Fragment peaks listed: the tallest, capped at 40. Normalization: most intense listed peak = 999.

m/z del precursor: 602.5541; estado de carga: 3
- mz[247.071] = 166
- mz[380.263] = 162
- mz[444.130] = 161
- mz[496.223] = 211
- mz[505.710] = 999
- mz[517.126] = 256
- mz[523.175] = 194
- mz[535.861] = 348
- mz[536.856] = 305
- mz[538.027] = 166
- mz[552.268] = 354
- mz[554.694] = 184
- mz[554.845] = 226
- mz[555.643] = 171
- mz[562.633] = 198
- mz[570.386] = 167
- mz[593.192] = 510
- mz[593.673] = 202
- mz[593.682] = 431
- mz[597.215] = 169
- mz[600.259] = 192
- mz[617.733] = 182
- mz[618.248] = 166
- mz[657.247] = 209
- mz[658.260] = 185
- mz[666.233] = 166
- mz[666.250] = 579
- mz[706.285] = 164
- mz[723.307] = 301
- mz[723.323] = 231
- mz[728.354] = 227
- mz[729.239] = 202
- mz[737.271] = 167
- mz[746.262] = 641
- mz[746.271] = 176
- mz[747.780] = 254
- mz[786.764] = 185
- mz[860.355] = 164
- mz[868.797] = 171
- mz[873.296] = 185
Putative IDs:
1. AENC(+57.02)PY(+79.97)MHGDFPC(+57.02)K (0.90)
Mods: carbamidomethylation on C4, phosphorylation on Y6 and carbamidomethylation on C13
Formula: C73H105N20O26PS3
Mass error: -0.2 ppm
Cleavages seen: 5 of 13
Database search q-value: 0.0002
Protein: Zinc finger CCCH domain-containing protein 4 (ZC3H4, Q9UPT8)
Location: 436-449
Taxon: Homo sapiens
Observed mass: 1804.640 Da
Order not fixed by the main ion series: A1-E2, Y6-H8, G9-K14
Marked peaks: 535.861 y_12+++, 617.733 y_9++, 657.247 y_10-H2O++, 666.250 y_10++, 706.285 y_6-NH3, 723.307 y_6, 737.271 y_11-H2O++, 746.271 y_11++

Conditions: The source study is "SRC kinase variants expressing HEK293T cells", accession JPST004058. In terms of species, the sample is from Homo sapiens. Conditions of this sample: strain: HEK293T; material: cell lysate; extract: TiO2 phosphopeptide enrichment. Proteolysis: trypsin.